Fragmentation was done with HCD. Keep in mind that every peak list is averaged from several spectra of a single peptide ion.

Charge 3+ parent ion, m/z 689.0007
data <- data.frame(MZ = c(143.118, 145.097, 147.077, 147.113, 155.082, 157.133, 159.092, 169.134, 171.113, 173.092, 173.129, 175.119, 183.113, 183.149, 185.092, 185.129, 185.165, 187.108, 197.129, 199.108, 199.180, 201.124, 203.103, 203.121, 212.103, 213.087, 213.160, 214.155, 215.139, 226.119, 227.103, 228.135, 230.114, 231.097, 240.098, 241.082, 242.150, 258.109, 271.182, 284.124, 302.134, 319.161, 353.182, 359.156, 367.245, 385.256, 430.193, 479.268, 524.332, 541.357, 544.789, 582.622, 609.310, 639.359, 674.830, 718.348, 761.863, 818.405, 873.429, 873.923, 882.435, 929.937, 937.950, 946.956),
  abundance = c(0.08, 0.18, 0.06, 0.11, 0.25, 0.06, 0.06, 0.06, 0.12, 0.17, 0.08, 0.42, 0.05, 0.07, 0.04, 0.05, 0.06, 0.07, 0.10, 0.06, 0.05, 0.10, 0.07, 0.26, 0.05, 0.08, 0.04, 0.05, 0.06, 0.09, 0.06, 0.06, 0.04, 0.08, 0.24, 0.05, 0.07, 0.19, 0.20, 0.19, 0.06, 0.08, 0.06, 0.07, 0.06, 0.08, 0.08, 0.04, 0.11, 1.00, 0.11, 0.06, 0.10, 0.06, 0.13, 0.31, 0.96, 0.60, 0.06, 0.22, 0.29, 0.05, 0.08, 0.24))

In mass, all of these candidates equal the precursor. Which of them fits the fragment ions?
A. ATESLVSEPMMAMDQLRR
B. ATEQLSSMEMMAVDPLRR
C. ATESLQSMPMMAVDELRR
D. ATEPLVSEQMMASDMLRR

B = ATEQLSSMEMMAVDPLRR.

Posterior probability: 99%
Interpreted peaks:
143.118,internal AV-28
145.097,a(2)
155.082,b(2)-18
171.113,internal AV
173.092,b(2)
173.129,internal LS-28
175.119,y(1)
183.113,internal LS-18
185.092,internal DP-28
201.124,internal LS
203.103,internal TE-28
213.087,internal DP
214.155,internal QL-28
230.114,internal EQ-28
231.097,internal TE
240.098,internal EQ-18
242.150,internal QL
258.109,internal EQ
271.182,y(4)^2+
284.124,b(3)-18
302.134,b(3)
359.156,internal TEQ
367.245,internal PLR
430.193,b(4)
479.268,y(8)^2+
524.332,y(4)-17
541.357,y(4)
544.789,y(9)^2+
609.310,y(10)^2+
639.359,y(5)-17
674.830,y(11)^2+
718.348,y(12)^2+
761.863,y(13)^2+
818.405,y(14)^2+
873.429,y(15)-18^2+
873.923,y(15)-17^2+
882.435,y(15)^2+
937.950,y(16)-18^2+
946.956,y(16)^2+